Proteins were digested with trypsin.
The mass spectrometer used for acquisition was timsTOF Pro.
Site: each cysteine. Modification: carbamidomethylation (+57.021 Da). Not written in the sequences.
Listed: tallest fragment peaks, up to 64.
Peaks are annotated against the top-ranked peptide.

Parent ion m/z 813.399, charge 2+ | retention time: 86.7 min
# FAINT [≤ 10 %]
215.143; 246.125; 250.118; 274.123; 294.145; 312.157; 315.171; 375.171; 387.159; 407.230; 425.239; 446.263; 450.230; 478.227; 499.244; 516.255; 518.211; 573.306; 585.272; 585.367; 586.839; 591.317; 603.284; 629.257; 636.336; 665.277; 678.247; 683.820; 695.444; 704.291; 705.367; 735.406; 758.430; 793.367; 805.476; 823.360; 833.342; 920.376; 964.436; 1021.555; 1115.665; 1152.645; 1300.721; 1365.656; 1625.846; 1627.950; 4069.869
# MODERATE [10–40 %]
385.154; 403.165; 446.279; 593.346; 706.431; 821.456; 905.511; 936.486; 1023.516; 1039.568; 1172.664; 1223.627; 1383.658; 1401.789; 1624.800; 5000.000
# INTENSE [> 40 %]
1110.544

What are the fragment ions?
446.279  y3 +WLK
593.346  y4 +F
706.431  y5 +I
821.456  y6 +D
936.486  y7 +D
1023.516  y8 +S
1110.544  y9 +S
1223.627  y10 +I
1383.658  y11 +C
403.165  b3 +ELC
516.255  b4 +I
603.284  b5 +S
920.376  b8 +SDD
1365.656  y11-H2O
683.820  y11-NH3 2+
385.154  b3-H2O
585.272  b5-H2O
215.143  a2
375.171  a3
274.123  int LC

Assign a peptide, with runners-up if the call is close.
ELCISSDDIFWLK
Conf.: 99%

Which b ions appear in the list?
b3, b4, b5 and b8.

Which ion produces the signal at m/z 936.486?
Assignment for m/z 936.486: y7, i.e. the last 7 residues (DDIFWLK), charge 1+.

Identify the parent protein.
thioredoxin-disulfide reductase (NADPH) (EDS130_LOCUS8127, A0A813XFU9, Adineta ricciae), residues 185 to 197; number of other genes with the same peptide: 7.